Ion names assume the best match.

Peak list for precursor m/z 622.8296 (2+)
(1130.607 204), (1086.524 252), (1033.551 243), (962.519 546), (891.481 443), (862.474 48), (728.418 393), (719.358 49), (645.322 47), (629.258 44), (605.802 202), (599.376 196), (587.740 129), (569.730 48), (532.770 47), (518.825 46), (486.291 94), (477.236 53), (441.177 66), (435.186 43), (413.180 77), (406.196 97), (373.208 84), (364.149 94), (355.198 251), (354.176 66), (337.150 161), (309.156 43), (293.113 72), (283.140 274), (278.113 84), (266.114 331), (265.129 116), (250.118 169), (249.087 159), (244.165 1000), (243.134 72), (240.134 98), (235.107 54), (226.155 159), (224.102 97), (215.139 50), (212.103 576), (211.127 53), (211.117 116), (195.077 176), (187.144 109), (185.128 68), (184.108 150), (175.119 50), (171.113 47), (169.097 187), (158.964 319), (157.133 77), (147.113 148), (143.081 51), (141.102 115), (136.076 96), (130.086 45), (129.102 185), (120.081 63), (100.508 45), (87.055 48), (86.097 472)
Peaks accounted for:
ion	m/z
y1	147.113
y2	244.165
y3	373.208
y4	486.291
y5	599.376
y6	728.418
y7	891.481
y8	962.519
y9	1033.551
y10	1130.607
b2	212.103
b3	283.140
b4	354.176
y1-18	129.102
y1-17	130.086
y2-18	226.155
y3-18	355.198
b2-17	195.077
b3-18	265.129
b3-17	266.114
b4-17	337.150
b6-17	629.258
a1	87.055
a2	184.108
int PA-28	141.102
int AA	143.081
int PA	169.097
int EI-28	215.139
int AY	235.107
int PAA	240.134
int EI	243.134
int YE	293.113
int AYE	364.149
int YEI	406.196
int AAYE	435.186
int AYEI	477.236
int PAAYEI	645.322
immonium L/I	86.097
immonium Y	136.076
Top hit: NPAAYEILEPK
Conf.: high, 99%
Mods: none
Formula: C57H89N13O18
Monoisotopic mass: 1243.6449 Da
Bond coverage: 10 of 10
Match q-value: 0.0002
Protein's organism: Nitrososphaera viennensis
Measured neutral mass: 1243.645 Da

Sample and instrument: Origin (species): Nitrososphaera viennensis EN76. Recorded for this sample: strain: EN76; material: membrane fraction; medium: freshwater medium with ammonium chloride and pyruvate; setting: continuous bioreactor culture; extract: n-dodecyl-beta-D-maltoside solubilised membrane proteins, gel bands. Digestion of the proteins employed trypsin. Instrument: Q Exactive HF. These are deconvoluted peaks, so an ion of higher charge, the precursor included, can appear at its 1+ m/z.